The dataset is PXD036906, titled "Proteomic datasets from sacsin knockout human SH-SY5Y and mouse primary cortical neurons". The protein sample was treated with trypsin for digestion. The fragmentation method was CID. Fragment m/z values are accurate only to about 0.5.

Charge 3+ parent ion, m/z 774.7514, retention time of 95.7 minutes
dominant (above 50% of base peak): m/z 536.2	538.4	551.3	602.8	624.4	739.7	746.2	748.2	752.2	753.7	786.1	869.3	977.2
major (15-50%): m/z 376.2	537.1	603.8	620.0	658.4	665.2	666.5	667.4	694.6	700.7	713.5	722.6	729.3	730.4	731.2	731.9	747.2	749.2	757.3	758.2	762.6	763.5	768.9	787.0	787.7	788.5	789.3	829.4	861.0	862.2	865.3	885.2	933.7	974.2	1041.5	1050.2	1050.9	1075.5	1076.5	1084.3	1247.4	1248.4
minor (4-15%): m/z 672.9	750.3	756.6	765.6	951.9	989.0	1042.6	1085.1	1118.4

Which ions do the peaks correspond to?
y1	376.2
y2	536.2
y2 M+1	537.1
y7++	538.4
y8++	620.0
b8++	624.4
y3	665.2
b9++	672.9
b10++	729.3
b4	746.2
b4 M+1	747.2
y4	752.2
prec-H2O+++	768.9
b11++	786.1
b12++	829.4
y5	865.3
b14++	974.2
y7	1075.5
y7 M+1	1076.5
b7	1084.3
b7 M+1	1085.1
b8	1247.4
b8 M+1	1248.4

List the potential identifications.
[TMT6plex]-C[Carbamidomethyl]GWIPIQYPIISEC[Carbamidomethyl]K[TMT6plex]
P(correct): 99%

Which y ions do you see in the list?
y1, y2, y3, y4, y5, y7 and y8.

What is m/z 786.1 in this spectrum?
What appears at m/z 786.1 is b11++, namely the first 11 residues (CGWIPIQYPII), charge 2+.